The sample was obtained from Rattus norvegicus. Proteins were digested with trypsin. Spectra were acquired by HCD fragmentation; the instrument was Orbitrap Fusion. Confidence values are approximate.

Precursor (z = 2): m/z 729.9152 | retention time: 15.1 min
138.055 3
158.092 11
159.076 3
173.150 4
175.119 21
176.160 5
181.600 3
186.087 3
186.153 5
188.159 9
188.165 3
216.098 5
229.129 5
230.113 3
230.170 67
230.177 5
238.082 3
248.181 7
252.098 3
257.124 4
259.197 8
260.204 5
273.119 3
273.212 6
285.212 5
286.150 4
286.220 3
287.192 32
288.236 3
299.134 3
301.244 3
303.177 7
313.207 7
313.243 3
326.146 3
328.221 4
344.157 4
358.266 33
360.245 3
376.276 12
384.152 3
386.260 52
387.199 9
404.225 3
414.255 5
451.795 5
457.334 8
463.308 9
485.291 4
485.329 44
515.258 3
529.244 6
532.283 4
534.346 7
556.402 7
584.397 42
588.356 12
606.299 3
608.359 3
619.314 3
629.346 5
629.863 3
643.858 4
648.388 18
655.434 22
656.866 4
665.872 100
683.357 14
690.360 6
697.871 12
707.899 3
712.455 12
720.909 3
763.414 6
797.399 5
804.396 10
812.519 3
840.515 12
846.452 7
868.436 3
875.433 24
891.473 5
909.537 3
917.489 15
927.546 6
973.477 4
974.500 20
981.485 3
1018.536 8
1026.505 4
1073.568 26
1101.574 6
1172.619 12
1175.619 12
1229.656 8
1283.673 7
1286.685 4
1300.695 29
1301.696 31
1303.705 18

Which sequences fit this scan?
(+229.16)-GVVVAGQSQTGAR - 0.99

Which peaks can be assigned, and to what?
| m/z | ion |
|---|---|
| 158.092 | y1-NH3 |
| 159.076 | TG internal |
| 175.119 | y1 |
| 186.087 | GQ internal |
| 216.098 | QS internal |
| 229.129 | y2-NH3 |
| 230.113 | QT internal |
| 230.170 | tag ion |
| 257.124 | AGQ internal |
| 259.197 | a1 |
| 273.119 | GQS internal |
| 286.150 | y3-NH3 |
| 287.192 | b1 |
| 303.177 | y3 |
| 326.146 | QSQ-H2O internal |
| 344.157 | QSQ internal |
| 358.266 | a2 |
| 386.260 | b2 |
| 387.199 | y4-NH3 |
| 404.225 | y4 |
| 457.334 | a3 |
| 485.329 | b3 |
| 515.258 | y5-NH3 |
| 532.283 | y5 |
| 556.402 | a4 |
| 584.397 | b4 |
| 619.314 | y6 |
| 655.434 | b5 |
| 712.455 | b6 |
| 720.909 | precursor-H2O²⁺ |
| 804.396 | y8 |
| 812.519 | a7 |
| 840.515 | b7 |
| 875.433 | y9 |
| 909.537 | b8-H2O |
| 927.546 | b8 |
| 974.500 | y10 |
| 1073.568 | y11 |
Another precursor seems to contribute: (+229.16)-M(+15.99)TAM(+15.99)DNASK(+229.16), 2+, precursor 729.87. Ions: y1 376.276, y2 463.308, y3 534.346, y4 648.388, y5 763.414, y7 981.485